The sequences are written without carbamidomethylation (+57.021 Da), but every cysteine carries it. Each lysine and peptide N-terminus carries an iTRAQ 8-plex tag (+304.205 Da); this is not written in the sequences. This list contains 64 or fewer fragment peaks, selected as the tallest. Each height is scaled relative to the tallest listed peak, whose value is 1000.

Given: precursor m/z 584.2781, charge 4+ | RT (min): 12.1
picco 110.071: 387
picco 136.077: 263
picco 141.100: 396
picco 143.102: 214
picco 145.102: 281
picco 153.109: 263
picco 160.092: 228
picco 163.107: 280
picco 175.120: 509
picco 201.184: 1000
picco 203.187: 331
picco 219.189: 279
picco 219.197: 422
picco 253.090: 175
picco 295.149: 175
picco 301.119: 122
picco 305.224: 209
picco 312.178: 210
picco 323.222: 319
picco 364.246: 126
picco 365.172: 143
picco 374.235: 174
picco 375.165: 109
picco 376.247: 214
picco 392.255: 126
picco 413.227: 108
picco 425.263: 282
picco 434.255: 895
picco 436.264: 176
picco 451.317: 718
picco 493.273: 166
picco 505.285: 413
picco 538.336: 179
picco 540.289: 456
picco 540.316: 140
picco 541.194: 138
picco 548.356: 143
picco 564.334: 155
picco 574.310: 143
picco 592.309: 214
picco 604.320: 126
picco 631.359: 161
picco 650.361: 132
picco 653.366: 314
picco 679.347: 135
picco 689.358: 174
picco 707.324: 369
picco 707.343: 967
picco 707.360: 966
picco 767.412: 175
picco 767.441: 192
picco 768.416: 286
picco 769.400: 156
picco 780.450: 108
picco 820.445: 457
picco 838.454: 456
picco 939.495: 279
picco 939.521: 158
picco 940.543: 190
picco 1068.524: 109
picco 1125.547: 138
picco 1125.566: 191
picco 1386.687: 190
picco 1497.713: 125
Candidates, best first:
1. EASDLQSSSGETANIDIHR | confident
Calculated mass: 2333.1402 Da
Explained intensity: 39%
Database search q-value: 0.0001
Measured neutral mass: 2333.083 Da
Explained peaks:
picco 110.071: 387 = imm(H)
picco 136.077: 263 = ?
picco 141.100: 396 = ?
picco 143.102: 214 = ?
picco 145.102: 281 = ?
picco 153.109: 263 = ?
picco 160.092: 228 = ?
picco 163.107: 280 = ?
picco 175.120: 509 = y1
picco 201.184: 1000 = ?
picco 203.187: 331 = ?
picco 219.189: 279 = ?
picco 219.197: 422 = ?
picco 253.090: 175 = ?
picco 295.149: 175 = y2-NH3
picco 301.119: 122 = ?
picco 305.224: 209 = ?
picco 312.178: 210 = y2
picco 323.222: 319 = ?
picco 364.246: 126 = ?
picco 365.172: 143 = ?
picco 374.235: 174 = ?
picco 375.165: 109 = ?
picco 376.247: 214 = ?
picco 392.255: 126 = ?
picco 413.227: 108 = ?
picco 425.263: 282 = y3
picco 434.255: 895 = b1
picco 436.264: 176 = ?
picco 451.317: 718 = ?
picco 493.273: 166 = ?
picco 505.285: 413 = b2
picco 538.336: 179 = ?
picco 540.289: 456 = y4
picco 540.316: 140 = ?
picco 541.194: 138 = ?
picco 548.356: 143 = ?
picco 564.334: 155 = a3
picco 574.310: 143 = b3-H2O
picco 592.309: 214 = ?
picco 604.320: 126 = ?
picco 631.359: 161 = ?
picco 650.361: 132 = ?
picco 653.366: 314 = y5
picco 679.347: 135 = ?
picco 689.358: 174 = ?
picco 707.324: 369 = ?
picco 707.343: 967 = b4
picco 707.360: 966 = ?
picco 767.412: 175 = y6
picco 767.441: 192 = ?
picco 768.416: 286 = ?
picco 769.400: 156 = ?
picco 780.450: 108 = ?
picco 820.445: 457 = b5
picco 838.454: 456 = y7
picco 939.495: 279 = y8
picco 939.521: 158 = ?
picco 940.543: 190 = ?
picco 1068.524: 109 = y9
picco 1125.547: 138 = ?
picco 1125.566: 191 = y10
picco 1386.687: 190 = y13
picco 1497.713: 125 = y14-NH3

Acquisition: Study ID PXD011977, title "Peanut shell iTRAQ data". The sample was obtained from Arachis hypogaea. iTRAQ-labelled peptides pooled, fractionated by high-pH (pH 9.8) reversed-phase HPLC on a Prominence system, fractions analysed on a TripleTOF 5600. Experimental condition: run type: fraction series; material: shell; extract: high-pH reversed-phase peptide fraction; itraq channels: mixed treatment conditions. Peptides were generated by digestion with trypsin. The instrument in this experiment was TripleTOF 5600.